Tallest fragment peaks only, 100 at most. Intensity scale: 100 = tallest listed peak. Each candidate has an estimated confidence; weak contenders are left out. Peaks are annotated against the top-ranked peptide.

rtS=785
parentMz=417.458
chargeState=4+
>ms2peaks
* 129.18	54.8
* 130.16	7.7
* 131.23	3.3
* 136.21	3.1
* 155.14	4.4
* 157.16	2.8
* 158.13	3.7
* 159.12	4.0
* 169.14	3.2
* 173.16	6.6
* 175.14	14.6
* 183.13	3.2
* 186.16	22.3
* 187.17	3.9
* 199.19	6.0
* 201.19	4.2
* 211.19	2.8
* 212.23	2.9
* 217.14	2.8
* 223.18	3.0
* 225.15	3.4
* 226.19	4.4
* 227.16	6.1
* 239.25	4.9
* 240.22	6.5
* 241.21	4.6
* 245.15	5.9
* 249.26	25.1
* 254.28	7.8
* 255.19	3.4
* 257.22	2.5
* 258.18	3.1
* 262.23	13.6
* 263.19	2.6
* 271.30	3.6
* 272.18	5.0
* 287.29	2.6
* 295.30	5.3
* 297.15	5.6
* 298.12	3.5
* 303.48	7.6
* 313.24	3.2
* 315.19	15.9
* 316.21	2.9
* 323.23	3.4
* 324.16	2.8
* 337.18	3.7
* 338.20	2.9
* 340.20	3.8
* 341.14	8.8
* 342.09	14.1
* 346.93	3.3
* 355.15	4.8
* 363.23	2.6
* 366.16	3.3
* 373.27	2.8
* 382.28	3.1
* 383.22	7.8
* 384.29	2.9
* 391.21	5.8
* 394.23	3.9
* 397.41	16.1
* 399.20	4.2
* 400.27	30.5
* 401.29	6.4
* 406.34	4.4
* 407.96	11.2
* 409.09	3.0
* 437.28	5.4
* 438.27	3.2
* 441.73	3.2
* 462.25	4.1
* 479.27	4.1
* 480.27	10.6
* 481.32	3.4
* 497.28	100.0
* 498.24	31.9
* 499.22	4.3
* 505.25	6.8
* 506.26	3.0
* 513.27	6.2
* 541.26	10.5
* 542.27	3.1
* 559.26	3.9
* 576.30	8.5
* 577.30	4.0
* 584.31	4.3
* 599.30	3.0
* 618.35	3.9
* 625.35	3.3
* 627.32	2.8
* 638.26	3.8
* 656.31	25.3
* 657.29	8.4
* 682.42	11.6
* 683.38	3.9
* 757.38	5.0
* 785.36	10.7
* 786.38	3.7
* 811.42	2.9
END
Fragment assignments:
175.14  y1 +R
400.27  y3 +PQ
497.28  y4 +P
249.26  y4²⁺
682.42  y6 +GK
811.42  y7 +E
159.12  b2 +GT
315.19  b3 +R
541.26  b5 +PE
656.31  b6 +D
785.36  b7 +E
480.27  y4-NH3
397.41  y7-H2O²⁺
401.29  y3 isotope
481.32  y4-NH3 isotope
498.24  y4 isotope
542.27  b5 isotope
657.29  b6 isotope
683.38  y6 isotope
786.38  b7 isotope
Best match: GTRPEDEAEGKPPQR
P(correct): 99%
Modified residues: none; Elemental formula: C68H111N23O26; Calculated monoisotopic mass: 1665.8071 Da; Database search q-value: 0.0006; Residues whose order the peaks leave open: G1-T2, P4-E5, G10-K11, P13-Q14

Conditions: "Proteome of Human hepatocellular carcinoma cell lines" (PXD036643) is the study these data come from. Material from Homo sapiens was analysed. Sample conditions: run type: fraction series; strain: HCCLM3; material: cultured cells; health: hepatocellular carcinoma; medium: DMEM with 10% fetal bovine serum; extract: whole-cell lysate tryptic peptides, high-pH reversed-phase fractionated; fraction: 1. The digestion used trypsin. Fragment spectra were generated by HCD and measured on Q Exactive HF. Fragment m/z values are accurate only to about 0.5.